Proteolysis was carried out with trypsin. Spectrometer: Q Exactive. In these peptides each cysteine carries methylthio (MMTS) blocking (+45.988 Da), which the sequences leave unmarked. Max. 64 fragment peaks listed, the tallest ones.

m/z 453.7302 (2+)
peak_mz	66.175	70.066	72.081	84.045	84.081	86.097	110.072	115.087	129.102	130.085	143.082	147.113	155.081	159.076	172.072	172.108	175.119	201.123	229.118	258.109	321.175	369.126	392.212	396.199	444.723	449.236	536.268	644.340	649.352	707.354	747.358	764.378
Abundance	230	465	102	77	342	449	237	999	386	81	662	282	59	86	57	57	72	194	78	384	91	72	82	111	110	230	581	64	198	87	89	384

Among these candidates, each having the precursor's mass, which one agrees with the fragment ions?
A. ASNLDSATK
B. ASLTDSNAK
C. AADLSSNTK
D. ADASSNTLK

Option: C; peptide: AADLSSNTK. Matched fragment ions of the b and y series: 2 for A, 2 for B, 7 for C and 3 for D.

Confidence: 0.99
Annotated peaks:
84.081 imm K-NH3
86.097 imm L/I
115.087 a2+
129.102 y1-H2O+
130.085 y1-NH3+
143.082 b2+
147.113 y1+
201.123 internal LS
229.118 internal DL
258.109 b3+
444.723 p-H2O++
449.236 y4+
536.268 y5+
649.352 y6+
747.358 y7-NH3+
764.378 y7+